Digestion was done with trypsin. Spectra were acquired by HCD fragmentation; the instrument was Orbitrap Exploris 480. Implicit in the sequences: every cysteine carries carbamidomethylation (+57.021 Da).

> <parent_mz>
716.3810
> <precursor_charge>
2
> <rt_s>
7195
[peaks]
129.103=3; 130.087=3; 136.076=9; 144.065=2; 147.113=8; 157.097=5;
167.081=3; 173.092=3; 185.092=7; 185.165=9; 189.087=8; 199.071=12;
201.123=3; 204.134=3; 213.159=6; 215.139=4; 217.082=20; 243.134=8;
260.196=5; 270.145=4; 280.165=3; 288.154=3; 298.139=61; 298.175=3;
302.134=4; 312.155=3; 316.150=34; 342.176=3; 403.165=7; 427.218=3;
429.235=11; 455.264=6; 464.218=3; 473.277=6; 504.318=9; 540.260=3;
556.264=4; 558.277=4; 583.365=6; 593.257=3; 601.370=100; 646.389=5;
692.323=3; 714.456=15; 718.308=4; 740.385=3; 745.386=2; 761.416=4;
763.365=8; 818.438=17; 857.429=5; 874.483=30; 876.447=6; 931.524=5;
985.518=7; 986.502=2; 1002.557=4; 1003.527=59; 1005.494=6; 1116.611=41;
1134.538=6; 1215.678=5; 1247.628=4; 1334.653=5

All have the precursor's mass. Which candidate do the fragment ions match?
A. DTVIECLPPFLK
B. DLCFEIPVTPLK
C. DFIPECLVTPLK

Which one? A, DTVIECLPPFLK. b and y ions matched to peaks: 14 for A, 2 for B and 2 for C.

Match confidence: 0.99
Assignments: y(1)-18 = 129.103; y(1)-17 = 130.087; y(1) = 147.113; VI-28 internal = 185.165; a(2) = 189.087; b(2)-18 = 199.071; TV internal = 201.123; VI internal = 213.159; IE-28 internal = 215.139; b(2) = 217.082; IE internal = 243.134; y(2) = 260.196; a(3) = 288.154; b(3)-18 = 298.139; b(3) = 316.150; IEC internal = 403.165; b(4) = 429.235; LPPF internal = 455.264; y(4) = 504.318; b(5) = 558.277; y(5) = 601.370; y(6) = 714.456; b(6) = 718.308; y(7) = 874.483; y(8)-18 = 985.518; y(8)-17 = 986.502; y(8) = 1003.527; y(9) = 1116.611; y(10) = 1215.678
Likely also present: TAEVLGIDPSYAIGDSGILTR (3+), giving b(2) = 173.092; b(3) = 302.134; y(6) = 646.389; y(7) = 761.416; y(8) = 818.438; y(9) = 931.524; y(10) = 1002.557